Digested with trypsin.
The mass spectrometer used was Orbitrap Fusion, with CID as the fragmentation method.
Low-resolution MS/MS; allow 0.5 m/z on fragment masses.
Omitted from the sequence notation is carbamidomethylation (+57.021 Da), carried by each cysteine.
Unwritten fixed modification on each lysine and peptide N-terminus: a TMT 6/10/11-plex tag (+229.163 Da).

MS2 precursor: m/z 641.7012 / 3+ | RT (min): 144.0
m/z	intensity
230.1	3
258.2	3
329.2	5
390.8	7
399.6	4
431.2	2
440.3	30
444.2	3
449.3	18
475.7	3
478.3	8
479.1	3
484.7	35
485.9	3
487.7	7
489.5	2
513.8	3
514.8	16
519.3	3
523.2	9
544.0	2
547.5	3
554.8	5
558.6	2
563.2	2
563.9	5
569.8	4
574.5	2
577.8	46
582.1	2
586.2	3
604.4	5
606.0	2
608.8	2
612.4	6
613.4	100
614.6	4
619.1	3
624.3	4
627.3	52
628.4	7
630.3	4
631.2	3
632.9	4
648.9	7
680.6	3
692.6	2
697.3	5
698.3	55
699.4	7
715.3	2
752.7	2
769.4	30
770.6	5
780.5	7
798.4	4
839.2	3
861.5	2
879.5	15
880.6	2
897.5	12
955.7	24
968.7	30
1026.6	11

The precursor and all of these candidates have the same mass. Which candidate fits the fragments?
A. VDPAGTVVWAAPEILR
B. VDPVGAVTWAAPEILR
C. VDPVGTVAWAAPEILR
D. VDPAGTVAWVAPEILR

Option C: VDPVGTVAWAAPEILR.

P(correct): 0.99
Peak identities: 329.2 = b(1)+ | 444.2 = b(2)+ | 449.3 = b(7)++ | 478.3 = y(8)++ | 484.7 = b(8)++ | 513.8 = y(9)++ | 523.2 = b(3)-H2O+ | 577.8 = b(9)++ | 613.4 = b(10)++ | 627.3 = y(5)+ | 628.4 = y(5)+ iso1 | 648.9 = b(11)++ | 698.3 = y(6)+ | 699.4 = y(6)+ iso1 | 769.4 = y(7)+ | 770.6 = y(7)+ iso1 | 780.5 = b(6)-H2O+ | 798.4 = b(6)+ | 879.5 = b(7)-H2O+ | 880.6 = b(7)-H2O+ iso1 | 897.5 = b(7)+ | 955.7 = y(8)+ | 968.7 = b(8)+ | 1026.6 = y(9)+